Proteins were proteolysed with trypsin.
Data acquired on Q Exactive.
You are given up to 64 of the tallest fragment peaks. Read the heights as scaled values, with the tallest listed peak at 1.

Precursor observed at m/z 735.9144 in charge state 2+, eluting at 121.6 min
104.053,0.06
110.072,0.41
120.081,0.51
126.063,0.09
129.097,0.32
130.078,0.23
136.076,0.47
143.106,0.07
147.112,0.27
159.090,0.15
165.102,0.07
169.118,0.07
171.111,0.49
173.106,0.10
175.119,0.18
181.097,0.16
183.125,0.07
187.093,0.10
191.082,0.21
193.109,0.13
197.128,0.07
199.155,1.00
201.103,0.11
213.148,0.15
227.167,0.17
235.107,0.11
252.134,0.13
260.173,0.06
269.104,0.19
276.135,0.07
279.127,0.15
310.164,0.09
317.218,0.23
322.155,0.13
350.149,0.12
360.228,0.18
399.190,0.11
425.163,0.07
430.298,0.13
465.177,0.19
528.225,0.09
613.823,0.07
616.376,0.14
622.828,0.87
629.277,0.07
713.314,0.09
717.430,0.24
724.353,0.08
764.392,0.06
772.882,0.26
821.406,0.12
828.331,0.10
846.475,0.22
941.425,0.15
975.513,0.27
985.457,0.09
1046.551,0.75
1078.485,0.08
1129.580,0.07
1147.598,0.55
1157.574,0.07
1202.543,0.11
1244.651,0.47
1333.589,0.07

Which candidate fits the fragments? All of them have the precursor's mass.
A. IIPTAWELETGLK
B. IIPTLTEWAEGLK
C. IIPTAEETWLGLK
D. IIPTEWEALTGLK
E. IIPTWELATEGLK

Result: C, IIPTAEETWLGLK. Number of matched b and y ions: 7 for A, 6 for B, 11 for C, 6 for D and 6 for E.

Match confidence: very high
Annotation: [(147.112, "y1+"), (317.218, "y3+"), (430.298, "y4+"), (616.376, "y5+"), (717.430, "y6+"), (846.475, "y7+"), (975.513, "y8+"), (1046.551, "y9+"), (1147.598, "y10+"), (1244.651, "y11+"), (622.828, "y11++"), (1129.580, "y10-H2O+"), (613.823, "y11-H2O++"), (399.190, "int(PTAE)"), (629.277, "int(PTAEET)"), (159.090, "W immonium")]